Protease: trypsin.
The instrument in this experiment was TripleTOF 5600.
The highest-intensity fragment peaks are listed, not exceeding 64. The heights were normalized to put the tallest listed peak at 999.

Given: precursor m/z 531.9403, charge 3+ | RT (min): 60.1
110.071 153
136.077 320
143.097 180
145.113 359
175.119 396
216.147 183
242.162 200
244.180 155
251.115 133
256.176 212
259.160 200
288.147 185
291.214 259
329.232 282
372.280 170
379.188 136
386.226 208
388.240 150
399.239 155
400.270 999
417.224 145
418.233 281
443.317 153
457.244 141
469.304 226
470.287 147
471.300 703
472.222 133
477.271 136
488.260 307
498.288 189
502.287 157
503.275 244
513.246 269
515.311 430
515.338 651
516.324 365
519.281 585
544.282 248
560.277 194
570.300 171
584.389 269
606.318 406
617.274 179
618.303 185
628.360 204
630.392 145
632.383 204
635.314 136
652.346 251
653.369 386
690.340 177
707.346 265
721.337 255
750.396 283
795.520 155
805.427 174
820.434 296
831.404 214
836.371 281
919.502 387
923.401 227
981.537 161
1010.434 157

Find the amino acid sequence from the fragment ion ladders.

Converting the precursor at m/z 531.9403 (3+) to neutral mass gives 1592.799 Da.

y series, read from the C-terminus, starting from water plus a proton (19.018):
y1 175.119: +156.101 = R
y? 418.233: +243.114 = a mass that would fit G + W, or R + S
y? 519.281: +101.048 = T
y? 606.318: +87.037 = S
y? 721.337: +115.019 = D
y? 836.371: +115.034 = D
y? 923.401: +87.030 = S
y? 1010.434: +87.033 = S
Delta mass, final y ion to intact peptide (MH+): 583.37 = an unread stretch

b ladder as read from the N-terminus, with a proton (1.007) as the base:
b2 329.232: +328.225 = a mass that would fit A + L/I, after taking off the terminal +144.10
b3 400.270: +71.038 = A
b4 471.300: +71.030 = A
b5 584.389: +113.089 = L/I

So far the sequence reads [328.225 Da]AALSSDDST[243.114 Da]R, with masses in place of the unread parts. Leu and Ile weigh the same, so both are written L.

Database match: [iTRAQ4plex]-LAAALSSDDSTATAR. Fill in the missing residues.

[iTRAQ4plex]-LA accounts for the 328.225 gap (calc. 328.223).
ATA accounts for the 243.114 gap (calc. 243.122).
The peptide's calculated mass is 1592.813 Da.

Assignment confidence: very high, 99%
Peak labels: b3 = 400.270, b4 = 471.300, y5 = 519.281, y6 = 606.318, y1 = 175.119, b2 = 329.232, y4 = 418.233, y8 = 836.371, b5 = 584.389, y7 = 721.337, y9 = 923.401, a3 = 372.280, y10 = 1010.434